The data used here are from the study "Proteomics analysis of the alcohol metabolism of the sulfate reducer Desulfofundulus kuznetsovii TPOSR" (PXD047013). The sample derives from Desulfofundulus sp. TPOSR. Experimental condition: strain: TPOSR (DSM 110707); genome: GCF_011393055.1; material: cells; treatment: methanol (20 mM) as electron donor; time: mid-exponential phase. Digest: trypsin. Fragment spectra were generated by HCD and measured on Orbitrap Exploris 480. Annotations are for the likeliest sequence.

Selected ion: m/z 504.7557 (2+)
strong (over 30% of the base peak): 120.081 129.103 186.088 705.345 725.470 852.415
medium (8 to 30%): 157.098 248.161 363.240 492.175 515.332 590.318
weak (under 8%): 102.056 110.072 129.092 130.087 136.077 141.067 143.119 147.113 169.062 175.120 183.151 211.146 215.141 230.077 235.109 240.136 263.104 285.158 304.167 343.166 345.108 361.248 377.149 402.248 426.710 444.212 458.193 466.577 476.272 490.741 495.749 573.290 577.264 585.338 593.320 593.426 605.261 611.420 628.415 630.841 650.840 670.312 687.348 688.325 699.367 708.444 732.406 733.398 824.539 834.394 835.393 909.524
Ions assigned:
147.113 → y1+
248.161 → y2+
361.248 → y3+
476.272 → y4+
590.318 → y5+
705.345 → y6+
852.415 → y7+
426.710 → y7++
157.098 → b2+
304.167 → b3+
130.087 → y1-NH3+
573.290 → y5-NH3+
835.393 → y7-NH3+
129.103 → a2+
495.749 → prec-H2O++
215.141 → internal-LT
230.077 → internal-DN
235.109 → internal-FD-CO
263.104 → internal-FD
343.166 → internal-NDL
345.108 → internal-DND
377.149 → internal-FDN
444.212 → internal-NDLT
458.193 → internal-DNDL
492.175 → internal-FDND
120.081 → immonium F
Best candidate: GVFDNDLTK (0.99)
Modified residues: none
Calculated mass: 1007.4924 Da
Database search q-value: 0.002
Cleavage: one end was not made by the enzyme
Stretches of unproven order: G1-V2